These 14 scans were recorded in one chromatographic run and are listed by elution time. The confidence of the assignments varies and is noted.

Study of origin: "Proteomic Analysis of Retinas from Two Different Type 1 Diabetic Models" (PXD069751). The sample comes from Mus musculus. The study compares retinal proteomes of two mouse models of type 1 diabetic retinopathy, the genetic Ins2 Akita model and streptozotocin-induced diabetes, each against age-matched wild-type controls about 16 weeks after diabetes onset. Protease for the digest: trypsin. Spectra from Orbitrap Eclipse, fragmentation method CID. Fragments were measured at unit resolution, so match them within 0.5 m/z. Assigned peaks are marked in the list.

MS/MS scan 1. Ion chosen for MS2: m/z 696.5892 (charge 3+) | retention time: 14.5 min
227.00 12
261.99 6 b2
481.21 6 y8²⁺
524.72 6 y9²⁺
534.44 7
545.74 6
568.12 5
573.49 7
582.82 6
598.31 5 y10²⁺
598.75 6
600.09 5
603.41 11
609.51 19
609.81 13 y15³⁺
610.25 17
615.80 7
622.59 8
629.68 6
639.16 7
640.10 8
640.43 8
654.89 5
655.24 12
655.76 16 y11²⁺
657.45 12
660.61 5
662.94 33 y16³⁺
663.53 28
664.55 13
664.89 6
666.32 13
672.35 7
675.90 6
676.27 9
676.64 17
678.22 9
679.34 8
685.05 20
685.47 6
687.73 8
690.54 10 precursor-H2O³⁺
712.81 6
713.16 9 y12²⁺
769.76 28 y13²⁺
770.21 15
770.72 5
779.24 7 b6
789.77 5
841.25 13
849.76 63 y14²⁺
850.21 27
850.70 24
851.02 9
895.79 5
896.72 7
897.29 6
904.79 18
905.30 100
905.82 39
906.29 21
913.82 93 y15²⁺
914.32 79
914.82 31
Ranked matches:
  TC(cam)QC(cam)NDNFSGHNC(cam)GTC(cam)R, 99%

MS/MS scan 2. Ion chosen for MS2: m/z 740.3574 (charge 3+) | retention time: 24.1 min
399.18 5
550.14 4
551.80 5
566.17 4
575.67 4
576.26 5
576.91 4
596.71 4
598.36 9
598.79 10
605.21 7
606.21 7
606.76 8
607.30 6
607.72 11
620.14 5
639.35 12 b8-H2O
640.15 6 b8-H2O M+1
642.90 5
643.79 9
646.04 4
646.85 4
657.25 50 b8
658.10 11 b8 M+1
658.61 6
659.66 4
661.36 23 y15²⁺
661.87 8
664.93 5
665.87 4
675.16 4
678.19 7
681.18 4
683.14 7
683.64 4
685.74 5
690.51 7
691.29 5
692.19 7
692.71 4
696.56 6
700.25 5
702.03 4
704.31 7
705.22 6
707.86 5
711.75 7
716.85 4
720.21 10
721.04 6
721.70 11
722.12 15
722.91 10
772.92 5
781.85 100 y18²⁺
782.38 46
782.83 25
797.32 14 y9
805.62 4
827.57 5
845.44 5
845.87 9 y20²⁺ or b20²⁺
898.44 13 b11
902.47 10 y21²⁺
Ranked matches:
  GETGALGAP(ox)GAP(ox)GPP(ox)GSP(ox)GPAGPTGK, 25%
  GETGALGAP(ox)GAP(ox)GPP(ox)GSPGP(ox)AGPTGK, 5%
Positional isomers that this scan does not fully resolve.

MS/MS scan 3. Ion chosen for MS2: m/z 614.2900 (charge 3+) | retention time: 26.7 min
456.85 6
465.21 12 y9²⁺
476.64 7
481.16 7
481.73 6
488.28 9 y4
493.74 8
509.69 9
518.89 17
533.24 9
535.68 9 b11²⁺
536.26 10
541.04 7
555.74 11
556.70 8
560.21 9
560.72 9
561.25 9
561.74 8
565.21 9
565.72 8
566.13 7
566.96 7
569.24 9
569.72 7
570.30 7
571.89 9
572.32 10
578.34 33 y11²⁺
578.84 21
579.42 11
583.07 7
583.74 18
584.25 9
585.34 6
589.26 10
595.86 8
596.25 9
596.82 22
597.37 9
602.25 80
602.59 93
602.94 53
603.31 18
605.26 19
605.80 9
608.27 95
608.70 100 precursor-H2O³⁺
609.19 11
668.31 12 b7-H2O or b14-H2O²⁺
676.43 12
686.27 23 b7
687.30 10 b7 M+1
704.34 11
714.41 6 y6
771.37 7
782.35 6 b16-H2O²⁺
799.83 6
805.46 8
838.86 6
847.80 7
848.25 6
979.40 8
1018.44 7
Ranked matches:
  PSDSNGQPEGTGEPVELK, 90%

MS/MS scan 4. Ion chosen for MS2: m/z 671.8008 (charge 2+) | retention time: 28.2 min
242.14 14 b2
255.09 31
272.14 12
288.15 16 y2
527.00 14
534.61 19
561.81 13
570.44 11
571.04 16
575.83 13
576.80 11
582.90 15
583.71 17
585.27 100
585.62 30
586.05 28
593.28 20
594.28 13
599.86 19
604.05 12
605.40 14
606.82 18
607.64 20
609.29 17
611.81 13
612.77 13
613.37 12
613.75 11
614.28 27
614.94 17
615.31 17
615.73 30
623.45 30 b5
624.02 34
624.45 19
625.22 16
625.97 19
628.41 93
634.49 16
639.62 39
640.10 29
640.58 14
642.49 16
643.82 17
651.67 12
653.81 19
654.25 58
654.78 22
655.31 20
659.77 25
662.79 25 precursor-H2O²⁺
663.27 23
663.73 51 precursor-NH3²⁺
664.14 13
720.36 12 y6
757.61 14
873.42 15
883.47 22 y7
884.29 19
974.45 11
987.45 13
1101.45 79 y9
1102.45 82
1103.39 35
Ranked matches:
  IQDCYSEESIR, 50%

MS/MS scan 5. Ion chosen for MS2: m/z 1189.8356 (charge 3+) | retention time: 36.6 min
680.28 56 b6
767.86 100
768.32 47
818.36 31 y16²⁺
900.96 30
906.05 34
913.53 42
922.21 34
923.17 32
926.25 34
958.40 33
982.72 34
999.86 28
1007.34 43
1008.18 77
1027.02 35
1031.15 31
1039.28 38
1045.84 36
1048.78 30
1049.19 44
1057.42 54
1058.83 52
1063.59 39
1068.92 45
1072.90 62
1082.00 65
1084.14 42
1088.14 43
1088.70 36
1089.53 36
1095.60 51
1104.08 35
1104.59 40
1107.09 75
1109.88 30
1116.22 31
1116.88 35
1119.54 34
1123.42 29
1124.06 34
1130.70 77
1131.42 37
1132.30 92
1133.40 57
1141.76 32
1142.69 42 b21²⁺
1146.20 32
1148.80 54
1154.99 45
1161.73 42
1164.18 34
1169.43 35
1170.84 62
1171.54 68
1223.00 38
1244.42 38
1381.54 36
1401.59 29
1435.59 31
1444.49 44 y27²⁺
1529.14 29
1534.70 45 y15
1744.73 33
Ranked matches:
  EHQEGVPNSDEGYWDSTTPGPEEESISNSSSSK at M+1, 50%
  EHQEGVPN(deam)SDEGYWDSTTPGPEEESISNSSSSK, 5%
Either deamidation, or the instrument picked a heavier isotope.

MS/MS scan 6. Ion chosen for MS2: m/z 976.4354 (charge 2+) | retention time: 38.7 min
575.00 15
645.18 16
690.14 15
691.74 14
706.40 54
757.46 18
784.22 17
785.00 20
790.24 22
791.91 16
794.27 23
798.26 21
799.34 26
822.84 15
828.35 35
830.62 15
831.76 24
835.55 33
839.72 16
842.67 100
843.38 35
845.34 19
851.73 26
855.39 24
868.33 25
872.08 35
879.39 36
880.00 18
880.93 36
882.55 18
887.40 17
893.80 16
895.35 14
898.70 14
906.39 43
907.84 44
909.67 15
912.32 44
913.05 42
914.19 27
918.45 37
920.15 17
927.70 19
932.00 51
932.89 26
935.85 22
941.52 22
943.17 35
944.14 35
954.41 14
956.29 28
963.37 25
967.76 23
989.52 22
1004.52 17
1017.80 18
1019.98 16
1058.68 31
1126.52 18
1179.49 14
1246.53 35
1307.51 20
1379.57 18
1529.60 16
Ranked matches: no reliable match

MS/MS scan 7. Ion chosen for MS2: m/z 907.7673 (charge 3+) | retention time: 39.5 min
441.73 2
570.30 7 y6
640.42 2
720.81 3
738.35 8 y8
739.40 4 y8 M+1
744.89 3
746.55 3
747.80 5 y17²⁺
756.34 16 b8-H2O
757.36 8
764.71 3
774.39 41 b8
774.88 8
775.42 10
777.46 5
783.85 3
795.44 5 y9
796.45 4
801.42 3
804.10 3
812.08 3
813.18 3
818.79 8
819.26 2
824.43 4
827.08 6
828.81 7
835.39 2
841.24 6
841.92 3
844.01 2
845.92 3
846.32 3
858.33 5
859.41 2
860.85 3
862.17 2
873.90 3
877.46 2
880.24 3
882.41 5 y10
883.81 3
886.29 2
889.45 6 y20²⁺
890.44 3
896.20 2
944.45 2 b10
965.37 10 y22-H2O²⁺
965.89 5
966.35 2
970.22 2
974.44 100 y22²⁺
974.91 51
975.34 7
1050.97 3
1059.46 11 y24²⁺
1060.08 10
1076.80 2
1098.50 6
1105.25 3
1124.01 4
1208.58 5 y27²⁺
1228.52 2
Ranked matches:
  GFTGLQGLP(ox)GP(ox)P(ox)GPSGDQGASGPAGPSGPR, 35%
  GFTGLQGLP(ox)GPP(ox)GP(ox)SGDQGASGPAGPSGPR, 5%
Positional isomers that this scan does not fully resolve.

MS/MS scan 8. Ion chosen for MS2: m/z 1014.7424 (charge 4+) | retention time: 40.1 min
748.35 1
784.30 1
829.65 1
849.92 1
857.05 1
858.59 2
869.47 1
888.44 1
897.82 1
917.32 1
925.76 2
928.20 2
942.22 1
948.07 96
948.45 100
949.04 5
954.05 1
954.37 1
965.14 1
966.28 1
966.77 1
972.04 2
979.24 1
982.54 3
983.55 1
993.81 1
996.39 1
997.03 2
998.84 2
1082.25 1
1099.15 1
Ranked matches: none found

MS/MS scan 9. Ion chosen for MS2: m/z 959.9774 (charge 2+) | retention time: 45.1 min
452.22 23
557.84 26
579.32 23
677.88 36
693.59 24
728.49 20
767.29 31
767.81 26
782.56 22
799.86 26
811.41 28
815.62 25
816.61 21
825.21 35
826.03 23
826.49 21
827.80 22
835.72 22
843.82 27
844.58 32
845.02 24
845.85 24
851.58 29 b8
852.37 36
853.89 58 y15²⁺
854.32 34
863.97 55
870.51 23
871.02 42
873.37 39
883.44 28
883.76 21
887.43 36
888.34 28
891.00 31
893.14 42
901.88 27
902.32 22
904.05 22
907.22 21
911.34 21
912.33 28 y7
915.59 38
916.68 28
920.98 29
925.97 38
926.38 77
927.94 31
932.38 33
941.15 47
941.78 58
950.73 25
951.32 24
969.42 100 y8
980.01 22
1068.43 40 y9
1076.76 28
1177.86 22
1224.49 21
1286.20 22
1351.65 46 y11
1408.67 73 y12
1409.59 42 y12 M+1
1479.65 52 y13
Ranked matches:
  VLVQAGPWVGYEQANC(cam)K, 90%

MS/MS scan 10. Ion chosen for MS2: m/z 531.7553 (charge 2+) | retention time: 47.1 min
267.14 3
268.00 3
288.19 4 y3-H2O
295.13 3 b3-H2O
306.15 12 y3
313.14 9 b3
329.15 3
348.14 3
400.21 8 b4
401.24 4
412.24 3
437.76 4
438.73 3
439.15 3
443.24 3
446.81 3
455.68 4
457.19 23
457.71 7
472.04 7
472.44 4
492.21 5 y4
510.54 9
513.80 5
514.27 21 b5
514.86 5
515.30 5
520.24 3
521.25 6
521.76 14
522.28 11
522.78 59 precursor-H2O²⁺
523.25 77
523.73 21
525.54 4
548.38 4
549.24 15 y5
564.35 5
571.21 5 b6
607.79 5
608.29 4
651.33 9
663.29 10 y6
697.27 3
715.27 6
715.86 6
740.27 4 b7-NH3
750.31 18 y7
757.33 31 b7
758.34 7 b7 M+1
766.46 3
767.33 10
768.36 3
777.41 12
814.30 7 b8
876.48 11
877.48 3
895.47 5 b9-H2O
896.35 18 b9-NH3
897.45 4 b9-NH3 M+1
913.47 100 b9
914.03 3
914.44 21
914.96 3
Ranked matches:
  LAQSNGWGVM, 99%

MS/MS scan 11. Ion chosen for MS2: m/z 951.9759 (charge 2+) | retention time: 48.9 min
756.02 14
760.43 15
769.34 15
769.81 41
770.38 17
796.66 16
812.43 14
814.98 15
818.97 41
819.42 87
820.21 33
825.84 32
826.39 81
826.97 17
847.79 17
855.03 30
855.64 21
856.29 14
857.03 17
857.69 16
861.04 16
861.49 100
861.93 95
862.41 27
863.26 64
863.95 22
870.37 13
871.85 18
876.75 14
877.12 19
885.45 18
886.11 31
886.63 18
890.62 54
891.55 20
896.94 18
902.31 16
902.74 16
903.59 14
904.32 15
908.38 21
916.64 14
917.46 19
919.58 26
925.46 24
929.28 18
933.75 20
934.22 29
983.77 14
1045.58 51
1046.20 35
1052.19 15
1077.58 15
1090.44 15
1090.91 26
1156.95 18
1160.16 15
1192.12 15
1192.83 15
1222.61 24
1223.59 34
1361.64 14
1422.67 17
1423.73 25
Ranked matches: unknown

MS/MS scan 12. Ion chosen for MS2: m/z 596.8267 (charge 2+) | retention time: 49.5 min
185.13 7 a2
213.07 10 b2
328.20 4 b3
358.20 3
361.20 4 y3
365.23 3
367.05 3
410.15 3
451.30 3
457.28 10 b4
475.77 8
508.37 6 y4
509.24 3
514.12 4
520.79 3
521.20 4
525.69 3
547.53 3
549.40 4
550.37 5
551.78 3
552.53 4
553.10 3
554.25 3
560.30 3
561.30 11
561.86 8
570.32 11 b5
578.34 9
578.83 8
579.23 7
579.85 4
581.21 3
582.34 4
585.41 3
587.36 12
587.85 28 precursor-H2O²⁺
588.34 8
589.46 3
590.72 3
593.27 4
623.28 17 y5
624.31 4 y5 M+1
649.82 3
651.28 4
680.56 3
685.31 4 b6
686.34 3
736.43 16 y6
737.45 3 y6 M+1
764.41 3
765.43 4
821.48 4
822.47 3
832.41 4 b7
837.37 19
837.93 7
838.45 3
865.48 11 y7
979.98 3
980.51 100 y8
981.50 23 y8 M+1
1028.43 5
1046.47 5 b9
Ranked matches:
  VLDEIDFTIK, 99%

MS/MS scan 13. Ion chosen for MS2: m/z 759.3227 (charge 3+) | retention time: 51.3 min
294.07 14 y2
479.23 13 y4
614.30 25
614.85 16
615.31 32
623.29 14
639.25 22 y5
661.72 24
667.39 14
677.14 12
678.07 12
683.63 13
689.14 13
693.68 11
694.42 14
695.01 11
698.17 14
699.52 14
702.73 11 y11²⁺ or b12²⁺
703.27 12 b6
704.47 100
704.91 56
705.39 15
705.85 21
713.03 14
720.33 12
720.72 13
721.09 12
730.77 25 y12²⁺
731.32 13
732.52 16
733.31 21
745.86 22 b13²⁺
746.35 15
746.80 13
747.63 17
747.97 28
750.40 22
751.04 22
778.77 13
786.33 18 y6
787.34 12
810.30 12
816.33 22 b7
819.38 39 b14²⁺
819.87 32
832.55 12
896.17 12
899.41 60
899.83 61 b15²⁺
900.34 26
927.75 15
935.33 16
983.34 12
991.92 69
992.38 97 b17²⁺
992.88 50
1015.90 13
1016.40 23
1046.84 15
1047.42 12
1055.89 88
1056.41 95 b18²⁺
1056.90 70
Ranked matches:
  VEC(cam)GAWIGYEHTSFC(cam)GQQF, 99%

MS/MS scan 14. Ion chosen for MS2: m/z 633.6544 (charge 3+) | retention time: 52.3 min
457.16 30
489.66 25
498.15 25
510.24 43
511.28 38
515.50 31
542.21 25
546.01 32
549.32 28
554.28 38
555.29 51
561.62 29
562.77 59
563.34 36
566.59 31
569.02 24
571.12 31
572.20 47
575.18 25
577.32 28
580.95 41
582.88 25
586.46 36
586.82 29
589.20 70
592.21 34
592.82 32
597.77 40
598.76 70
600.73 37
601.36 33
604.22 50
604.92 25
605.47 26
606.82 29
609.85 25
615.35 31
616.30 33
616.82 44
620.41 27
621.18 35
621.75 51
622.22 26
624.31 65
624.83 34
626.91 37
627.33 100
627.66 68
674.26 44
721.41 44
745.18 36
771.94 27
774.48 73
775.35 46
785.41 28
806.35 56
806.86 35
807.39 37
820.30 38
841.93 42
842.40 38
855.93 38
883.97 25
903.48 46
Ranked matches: no reliable match